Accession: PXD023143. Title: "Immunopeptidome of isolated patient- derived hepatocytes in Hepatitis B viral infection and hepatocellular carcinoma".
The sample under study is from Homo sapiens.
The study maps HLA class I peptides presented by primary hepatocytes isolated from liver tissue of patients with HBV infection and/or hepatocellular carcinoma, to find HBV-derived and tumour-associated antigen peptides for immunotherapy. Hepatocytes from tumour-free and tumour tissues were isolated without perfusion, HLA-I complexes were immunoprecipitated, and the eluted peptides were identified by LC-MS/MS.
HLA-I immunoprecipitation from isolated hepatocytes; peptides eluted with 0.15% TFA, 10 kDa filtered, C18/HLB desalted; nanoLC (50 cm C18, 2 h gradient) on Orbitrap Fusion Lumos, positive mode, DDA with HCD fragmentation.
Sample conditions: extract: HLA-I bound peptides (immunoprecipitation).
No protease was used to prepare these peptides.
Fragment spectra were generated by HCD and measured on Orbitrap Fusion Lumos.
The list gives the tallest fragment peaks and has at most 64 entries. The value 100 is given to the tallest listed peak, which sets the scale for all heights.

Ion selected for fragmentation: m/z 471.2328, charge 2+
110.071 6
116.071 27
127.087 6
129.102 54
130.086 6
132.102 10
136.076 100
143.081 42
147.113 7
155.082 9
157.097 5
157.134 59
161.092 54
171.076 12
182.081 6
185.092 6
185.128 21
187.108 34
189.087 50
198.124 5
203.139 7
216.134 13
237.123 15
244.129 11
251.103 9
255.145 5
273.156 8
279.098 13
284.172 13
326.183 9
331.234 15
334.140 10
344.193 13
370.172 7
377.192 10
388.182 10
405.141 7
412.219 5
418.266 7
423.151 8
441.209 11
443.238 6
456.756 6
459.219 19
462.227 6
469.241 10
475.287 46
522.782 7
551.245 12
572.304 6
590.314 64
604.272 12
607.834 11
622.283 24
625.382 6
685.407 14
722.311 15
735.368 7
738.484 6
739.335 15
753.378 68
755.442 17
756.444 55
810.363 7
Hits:
#1 STYDGSKAL	99%
Molecular formula: C40H64N10O16
Precursor mass error: +0.9 ppm
Explained intensity: 50%
Bonds covered: 7 of 8
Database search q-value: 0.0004
Precursor neutral mass: 940.451 Da
Stretches of unproven order: S1-T2
Fragment annotation:
132.102,y1
136.076,Y immonium
161.092,a2
171.076,b2-H2O
185.128,y2-H2O
189.087,b2
198.124,internal-SK-H2O
203.139,y2
216.134,internal-SK
251.103,internal-YD-CO
255.145,internal-GSK-H2O
273.156,internal-GSK
279.098,internal-YD
331.234,y3
334.140,b3-H2O
344.193,internal-GSKA
377.192,y7 2+
388.182,internal-DGSK
418.266,y4
423.151,internal-YDGS
462.227,parent-H2O 2+
475.287,y5
572.304,y6-H2O
590.314,y6
735.368,y7-H2O
753.378,y7
810.363,b8